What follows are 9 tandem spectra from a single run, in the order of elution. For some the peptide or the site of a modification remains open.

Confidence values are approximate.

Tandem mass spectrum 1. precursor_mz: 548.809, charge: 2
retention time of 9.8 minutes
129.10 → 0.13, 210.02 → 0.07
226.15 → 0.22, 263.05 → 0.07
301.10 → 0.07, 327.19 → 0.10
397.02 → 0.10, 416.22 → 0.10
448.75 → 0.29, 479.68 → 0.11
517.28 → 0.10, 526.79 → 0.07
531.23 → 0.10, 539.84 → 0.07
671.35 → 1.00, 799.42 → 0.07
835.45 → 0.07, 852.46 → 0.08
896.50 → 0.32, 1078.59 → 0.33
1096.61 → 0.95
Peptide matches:
* VTPKPGTGPSR [fairly high, 90%]
Monoisotopic mass: 1095.6037 Da; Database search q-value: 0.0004; Residues whose order the peaks leave open: V1-T2, P3-K4, P5-G6, G8-R11
Explained peaks:
* 226.15 = int(PK)
* 416.22 = y(4)
* 448.75 = y(9)^2
* 517.28 = y(5)
* 671.35 = y(7)
* 896.50 = y(9)
* 1096.61 = precursor

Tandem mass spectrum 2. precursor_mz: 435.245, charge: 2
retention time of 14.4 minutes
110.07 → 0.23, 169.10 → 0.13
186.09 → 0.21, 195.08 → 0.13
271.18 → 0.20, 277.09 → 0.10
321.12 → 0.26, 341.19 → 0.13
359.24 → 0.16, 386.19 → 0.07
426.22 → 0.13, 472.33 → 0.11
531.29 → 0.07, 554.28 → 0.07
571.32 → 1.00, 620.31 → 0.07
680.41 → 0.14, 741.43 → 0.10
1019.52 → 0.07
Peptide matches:
* GAGIPAVER [fairly high, 90%]
Monoisotopic mass: 868.4767 Da; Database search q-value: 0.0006; Residues whose order the peaks leave open: G1-A2, P5-R9
Explained peaks:
* 169.10 = int(PA)
* 186.09 = b(3)
* 554.28 = y(5)-NH3
* 571.32 = y(5)
* 741.43 = y(7)

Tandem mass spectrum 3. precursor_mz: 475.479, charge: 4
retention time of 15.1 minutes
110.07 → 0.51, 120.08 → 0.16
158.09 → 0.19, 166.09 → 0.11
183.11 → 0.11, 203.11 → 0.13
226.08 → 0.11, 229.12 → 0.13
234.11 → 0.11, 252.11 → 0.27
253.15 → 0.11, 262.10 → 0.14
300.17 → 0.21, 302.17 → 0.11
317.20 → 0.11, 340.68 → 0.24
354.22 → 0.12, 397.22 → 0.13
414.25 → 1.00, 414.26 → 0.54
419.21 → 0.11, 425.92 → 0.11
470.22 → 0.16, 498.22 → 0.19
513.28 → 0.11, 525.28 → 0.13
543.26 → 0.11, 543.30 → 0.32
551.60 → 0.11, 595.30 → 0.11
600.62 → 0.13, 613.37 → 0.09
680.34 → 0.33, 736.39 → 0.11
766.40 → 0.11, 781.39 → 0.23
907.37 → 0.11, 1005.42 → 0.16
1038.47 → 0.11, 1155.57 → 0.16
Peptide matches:
* VM(ox)NHVM(ox)FGGLTHEPAAR [high, 99%]
Monoisotopic mass: 1897.8927 Da; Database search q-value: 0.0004; Residues whose order the peaks leave open: N3-H4, V5-G9, A15-R17
Explained peaks:
* 110.07 = H immonium
* 158.09 = y(1)-NH3
* 183.11 = b(2)-CH4SO
* 300.17 = y(3)-NH3
* 317.20 = y(3)
* 340.68 = y(6)^2
* 397.22 = y(4)-NH3
* 414.25 = y(4)
* 470.22 = a(4)
* 498.22 = b(4)
* 525.28 = y(5)-H2O
* 543.30 = y(5)
* 551.60 = y(15)^3
* 600.62 = y(16)^3
* 680.34 = y(6)
* 781.39 = y(7)
* 1005.42 = b(9)
* 1155.57 = b(11)-CH4SO

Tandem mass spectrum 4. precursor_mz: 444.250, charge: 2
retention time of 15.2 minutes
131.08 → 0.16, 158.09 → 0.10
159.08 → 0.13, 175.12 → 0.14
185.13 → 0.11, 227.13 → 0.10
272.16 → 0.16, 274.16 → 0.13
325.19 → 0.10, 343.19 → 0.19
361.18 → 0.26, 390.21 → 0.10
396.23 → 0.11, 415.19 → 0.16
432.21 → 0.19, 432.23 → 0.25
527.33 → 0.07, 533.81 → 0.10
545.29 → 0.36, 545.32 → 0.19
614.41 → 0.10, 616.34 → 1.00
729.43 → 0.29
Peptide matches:
* GTLADIAAR [fairly high, 90%]
Monoisotopic mass: 886.4872 Da; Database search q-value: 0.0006; Residues whose order the peaks leave open: G1-T2, A4-A8
Explained peaks:
* 131.08 = a(2)
* 158.09 = y(1)-NH3
* 159.08 = b(2)
* 175.12 = y(1)
* 185.13 = int(LA)
* 272.16 = b(3)
* 325.19 = b(4)-H2O
* 616.34 = y(6)
* 729.43 = y(7)

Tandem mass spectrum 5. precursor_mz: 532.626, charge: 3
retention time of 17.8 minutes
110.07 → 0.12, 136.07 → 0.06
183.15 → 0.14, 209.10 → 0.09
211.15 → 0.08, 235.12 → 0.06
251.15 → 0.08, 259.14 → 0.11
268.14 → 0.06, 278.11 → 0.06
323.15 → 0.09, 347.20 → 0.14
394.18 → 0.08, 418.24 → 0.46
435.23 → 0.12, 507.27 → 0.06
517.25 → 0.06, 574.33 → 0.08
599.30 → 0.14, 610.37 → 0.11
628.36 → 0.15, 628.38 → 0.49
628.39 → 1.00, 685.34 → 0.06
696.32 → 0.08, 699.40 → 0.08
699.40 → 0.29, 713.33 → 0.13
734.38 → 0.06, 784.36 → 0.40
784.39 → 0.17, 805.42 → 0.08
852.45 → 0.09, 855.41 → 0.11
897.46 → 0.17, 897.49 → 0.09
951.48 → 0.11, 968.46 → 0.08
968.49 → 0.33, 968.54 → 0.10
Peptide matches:
* YNIHANALAPIAATR [high, 99%]
Monoisotopic mass: 1594.8580 Da; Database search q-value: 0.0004; Residues whose order the peaks leave open: Y1-N2, I3-A5, P10-I11, A13-R15
Explained peaks:
* 110.07 = H immonium
* 136.07 = Y immonium
* 209.10 = int(HA)
* 251.15 = int(IH)
* 259.14 = y(2)-NH3
* 278.11 = b(2)
* 347.20 = y(3)
* 394.18 = int(HANA)
* 418.24 = y(4)
* 599.30 = b(5)
* 610.37 = y(6)-H2O
* 628.38 = y(6)
* 685.34 = a(6)
* 696.32 = b(6)-NH3
* 699.40 = y(7)
* 713.33 = b(6)
* 784.36 = b(7)
* 897.46 = b(8)
* 951.48 = b(9)-NH3
* 968.49 = b(9)

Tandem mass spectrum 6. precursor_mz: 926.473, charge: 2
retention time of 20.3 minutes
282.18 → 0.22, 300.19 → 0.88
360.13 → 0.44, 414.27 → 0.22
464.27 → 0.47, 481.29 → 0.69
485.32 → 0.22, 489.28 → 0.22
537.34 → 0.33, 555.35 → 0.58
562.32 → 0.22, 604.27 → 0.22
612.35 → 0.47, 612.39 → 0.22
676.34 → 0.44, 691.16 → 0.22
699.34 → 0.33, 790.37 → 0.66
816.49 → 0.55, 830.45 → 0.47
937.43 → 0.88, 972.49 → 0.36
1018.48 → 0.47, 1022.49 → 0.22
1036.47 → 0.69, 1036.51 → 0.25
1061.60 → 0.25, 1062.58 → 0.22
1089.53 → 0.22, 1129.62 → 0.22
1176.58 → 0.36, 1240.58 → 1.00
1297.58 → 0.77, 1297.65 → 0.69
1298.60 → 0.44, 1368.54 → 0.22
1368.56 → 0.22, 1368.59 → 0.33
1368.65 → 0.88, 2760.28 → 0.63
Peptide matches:
* SVIIAAGGFVM(ox)NPDM(ox)VAK [fairly high, 90%]
Monoisotopic mass: 1850.9270 Da; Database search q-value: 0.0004; Residues whose order the peaks leave open: S1-I3, I4-A5, G8-F9, P13-K18
Explained peaks:
* 282.18 = b(3)-H2O
* 300.19 = b(3)
* 360.13 = int(PDM(ox))
* 537.34 = b(6)-H2O
* 555.35 = b(6)
* 612.39 = b(7)
* 676.34 = y(6)
* 790.37 = y(7)
* 937.43 = y(8)
* 972.49 = y(9)-CH4SO
* 1018.48 = y(9)-H2O
* 1036.47 = y(9)
* 1062.58 = b(11)
* 1176.58 = y(11)-CH4SO
* 1240.58 = y(11)
* 1297.58 = y(12)
* 1368.65 = y(13)

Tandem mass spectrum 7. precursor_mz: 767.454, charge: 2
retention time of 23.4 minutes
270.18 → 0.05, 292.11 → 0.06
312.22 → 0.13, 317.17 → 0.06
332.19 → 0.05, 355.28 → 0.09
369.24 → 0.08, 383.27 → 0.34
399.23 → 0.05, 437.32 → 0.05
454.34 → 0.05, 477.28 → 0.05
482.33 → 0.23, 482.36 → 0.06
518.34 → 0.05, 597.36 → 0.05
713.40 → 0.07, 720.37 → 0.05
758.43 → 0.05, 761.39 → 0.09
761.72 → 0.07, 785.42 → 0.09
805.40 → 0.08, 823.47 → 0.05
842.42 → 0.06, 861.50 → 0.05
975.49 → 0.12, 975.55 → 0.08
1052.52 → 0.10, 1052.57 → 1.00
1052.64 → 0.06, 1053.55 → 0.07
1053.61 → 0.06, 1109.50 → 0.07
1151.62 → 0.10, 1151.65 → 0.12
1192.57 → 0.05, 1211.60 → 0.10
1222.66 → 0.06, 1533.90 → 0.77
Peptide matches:
* VVLAVPIGPDDIVAR [fairly high, 90%]
Monoisotopic mass: 1532.8926 Da; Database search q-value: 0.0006; Residues whose order the peaks leave open: V1-L3, P6-G8, P9-R15
Explained peaks:
* 312.22 = b(3)
* 383.27 = b(4)
* 454.34 = a(5)
* 482.33 = b(5)
* 785.42 = y(7)
* 1052.57 = y(10)
* 1151.65 = y(11)
* 1222.66 = y(12)
* 1533.90 = precursor

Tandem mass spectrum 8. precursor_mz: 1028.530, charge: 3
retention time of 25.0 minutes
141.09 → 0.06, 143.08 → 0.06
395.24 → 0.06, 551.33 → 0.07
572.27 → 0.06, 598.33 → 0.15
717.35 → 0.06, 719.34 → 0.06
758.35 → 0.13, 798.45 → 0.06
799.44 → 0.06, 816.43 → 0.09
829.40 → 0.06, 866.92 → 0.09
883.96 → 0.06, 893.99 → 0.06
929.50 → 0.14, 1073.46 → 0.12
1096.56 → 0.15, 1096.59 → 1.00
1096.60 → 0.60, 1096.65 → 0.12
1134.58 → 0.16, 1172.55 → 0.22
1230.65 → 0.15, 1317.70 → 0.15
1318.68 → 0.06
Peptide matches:
* FGEQIAAVITEASPGNM(ox)GVVPPGPGFNAALR [low, 60%]
Explained peaks:
* 598.33 = y(12)^2
* 717.35 = b(7)
* 816.43 = b(8)
* 883.96 = y(18)^2
* 929.50 = b(9)
* 1096.59 = y(11)
* 1134.58 = y(23)^2
* 1230.65 = b(12)

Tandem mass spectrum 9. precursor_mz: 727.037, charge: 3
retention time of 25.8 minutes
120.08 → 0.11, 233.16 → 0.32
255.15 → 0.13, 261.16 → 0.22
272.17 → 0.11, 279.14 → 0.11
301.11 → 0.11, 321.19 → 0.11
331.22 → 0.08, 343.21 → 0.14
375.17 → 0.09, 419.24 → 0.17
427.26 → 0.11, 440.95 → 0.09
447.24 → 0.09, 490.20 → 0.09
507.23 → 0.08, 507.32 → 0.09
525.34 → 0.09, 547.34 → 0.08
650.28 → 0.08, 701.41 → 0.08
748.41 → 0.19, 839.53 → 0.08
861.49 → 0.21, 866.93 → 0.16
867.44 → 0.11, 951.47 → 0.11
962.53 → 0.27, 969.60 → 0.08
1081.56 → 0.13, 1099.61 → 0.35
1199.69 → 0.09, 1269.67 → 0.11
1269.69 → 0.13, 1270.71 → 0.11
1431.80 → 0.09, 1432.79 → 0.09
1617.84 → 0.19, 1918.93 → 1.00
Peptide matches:
* LFWDNAYAVHTLTLDFPR [high, 99%]
Monoisotopic mass: 2178.0898 Da; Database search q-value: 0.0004; Residues whose order the peaks leave open: L1-F2, N5-Y7, A8-V9, T13-D15, P17-R18
Explained peaks:
* 233.16 = a(2)
* 255.15 = y(2)-NH3
* 261.16 = b(2)
* 272.17 = y(2)
* 419.24 = y(3)
* 447.24 = b(3)
* 748.41 = y(6)
* 861.49 = y(7)
* 866.93 = y(15)^2
* 951.47 = y(16)-NH3^2
* 962.53 = y(8)
* 1081.56 = y(9)-H2O
* 1099.61 = y(9)
* 1269.69 = y(11)
* 1617.84 = y(14)
* 1918.93 = y(16)

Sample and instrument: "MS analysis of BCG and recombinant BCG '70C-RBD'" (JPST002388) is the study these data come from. Sample details: organism: Mycobacterium bovis BCG; medium: Sauton medium; extract: SDS-PAGE gel band, in-gel trypsin digest. Digested with trypsin. Measured on TripleTOF 5600.